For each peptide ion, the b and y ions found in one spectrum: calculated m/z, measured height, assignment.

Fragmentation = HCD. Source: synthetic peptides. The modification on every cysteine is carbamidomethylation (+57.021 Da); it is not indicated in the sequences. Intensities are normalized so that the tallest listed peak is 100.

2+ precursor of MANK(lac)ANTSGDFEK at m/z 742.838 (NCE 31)
147.113	28	y1
203.085	40	b2
276.155	17	y2
317.128	32	b3
423.224	29	y3
517.244	36	b4
538.251	5	y4
584.778	3	y10^2
588.281	11	b5
595.272	26	y5
641.799	6	y11^2
677.318	1	y12^2
682.304	34	y6
702.324	3	b6
783.352	37	y7
803.372	1	b7
897.395	81	y8
968.432	100	y9
1062.452	1	b10
1168.548	22	y10
1282.591	11	y11
1338.563	1	b12
1353.628	7	y12

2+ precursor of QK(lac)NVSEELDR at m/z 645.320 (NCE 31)
175.119	54	y1
290.146	12	y2
315.166	5	b5^2
329.182	35	b2
403.230	13	y3
424.211	2	y7^2
443.225	11	b3
532.273	21	y4
542.293	4	b4
558.264	1	b9^2
581.291	3	y9^2
661.315	21	y5
748.347	100	y6
847.416	34	y7
887.411	1	b7
961.458	85	y8
1000.495	1	b8
1115.521	1	b9
1161.575	7	y9

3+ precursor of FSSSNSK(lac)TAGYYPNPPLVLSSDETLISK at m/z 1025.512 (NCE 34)
147.113	71	y1
234.145	51	y2
347.229	56	y3
523.215	26	b5
690.403	25	y6
749.922	100	y14^2
979.494	44	y9
1092.578	36	y10
1498.836	39	y14

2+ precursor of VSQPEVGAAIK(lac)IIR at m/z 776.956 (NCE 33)
175.119	8	y1
187.108	2	b2
288.203	4	y2
315.166	2	b3
401.287	5	y3
412.219	1	b4
541.262	3	b5
601.403	9	y4
619.877	15	y11^2
640.330	1	b6
714.487	8	y5
785.524	18	y6
856.561	12	y7
913.583	73	y8
1012.651	37	y9
1141.694	15	y10
1238.747	100	y11

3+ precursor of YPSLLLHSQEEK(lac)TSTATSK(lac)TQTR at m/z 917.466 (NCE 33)
175.119	52	y1
505.273	34	y4
792.421	62	y6
799.907	19	b13^2
893.469	100	y7
964.506	83	y8
1065.553	36	y9
1152.585	57	y10
1253.633	47	y11
1288.640	28	b22^2
1297.642	31	b11

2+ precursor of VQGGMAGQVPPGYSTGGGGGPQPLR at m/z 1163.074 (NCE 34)
175.119	19	y1
729.335	15	b8
749.376	11	y16^2
895.474	8	y10
1083.554	7	y12
1497.745	100	y16
1596.813	9	y17

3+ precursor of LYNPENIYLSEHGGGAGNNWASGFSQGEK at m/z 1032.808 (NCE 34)
147.113	18	y1
276.155	4	y2
277.155	100	b2
333.177	43	y3
391.198	37	b3
461.235	20	y4
548.267	56	y5
617.293	16	b5
695.336	12	y6
731.336	7	b6
752.357	46	y7
839.389	80	y8
844.420	3	b7
858.405	4	b16^2
880.890	9	y18^2
910.427	66	y9
988.928	14	y20^2
1045.470	9	y21^2
1096.506	26	y10
1127.001	19	y22^2
1183.543	5	y23^2
1210.549	14	y11
1240.565	5	y24^2
1324.592	4	y12
1353.613	18	y26^2
1381.613	15	y13
1382.623	13	b26^2
1411.134	7	b27^2
1452.650	7	y14
1509.672	6	y15
1566.693	6	y16
1623.715	23	y17
1760.774	9	y18
1889.816	4	y19

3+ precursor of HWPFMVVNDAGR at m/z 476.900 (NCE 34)
175.119	26	y1
232.140	19	y2
303.178	68	y3
324.146	100	b2
418.204	26	y4
421.198	3	b3
449.226	2	b7^2
532.247	94	y5
568.267	42	b4
631.316	64	y6
699.307	44	b5
730.384	20	y7
798.376	21	b6
861.425	2	y8

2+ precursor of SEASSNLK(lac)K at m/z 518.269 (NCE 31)
147.113	35	y1
217.082	100	b2
287.682	1	y4^2
288.119	15	b3
347.229	27	y2
374.714	4	y6^2
410.232	1	y7^2
460.313	5	y3
574.356	6	y4
661.388	15	y5
689.310	10	b7
748.420	37	y6
819.457	70	y7